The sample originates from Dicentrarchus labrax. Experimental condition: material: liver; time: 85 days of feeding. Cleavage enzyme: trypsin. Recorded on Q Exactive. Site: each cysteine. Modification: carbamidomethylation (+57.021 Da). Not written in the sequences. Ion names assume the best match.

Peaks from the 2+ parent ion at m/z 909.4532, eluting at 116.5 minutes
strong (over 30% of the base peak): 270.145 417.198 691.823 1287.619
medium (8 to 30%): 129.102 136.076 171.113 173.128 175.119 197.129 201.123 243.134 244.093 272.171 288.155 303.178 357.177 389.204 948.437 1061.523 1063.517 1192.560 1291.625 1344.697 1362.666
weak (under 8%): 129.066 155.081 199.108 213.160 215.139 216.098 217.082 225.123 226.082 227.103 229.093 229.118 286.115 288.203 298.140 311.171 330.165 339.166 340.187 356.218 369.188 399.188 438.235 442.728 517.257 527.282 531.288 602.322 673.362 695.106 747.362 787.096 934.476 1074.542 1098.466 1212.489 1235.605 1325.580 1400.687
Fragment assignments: 175.119 is y(1), 303.178 is y(2), 531.288 is y(4), 602.322 is y(5), 673.362 is y(6), 934.476 is y(8), 1063.517 is y(9), 1192.560 is y(10), 1291.625 is y(11), 1362.666 is y(12), 244.093 is b(2), 357.177 is b(3), 527.282 is b(5), 1287.619 is b(12), 226.082 is b(2)-18, 339.166 is b(3)-18, 438.235 is b(4)-18, 216.098 is a(2), 171.113 is internal-VA, 201.123 is internal-VE-28, 213.160 is internal-LV, 229.118 is internal-VE
Proposed sequence: ENLVAVEENFAALDQR (confident)
Modifications: none
Error: -2.0 ppm
Share of listed intensity explained: 45%
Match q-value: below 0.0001
Protein: Dynactin subunit 2 (DCTN2, E6ZF86)
Location: 383-398
Taxon: Dicentrarchus labrax
Order not fixed by the main ion series: E1-N2, N9-F10, L13-D14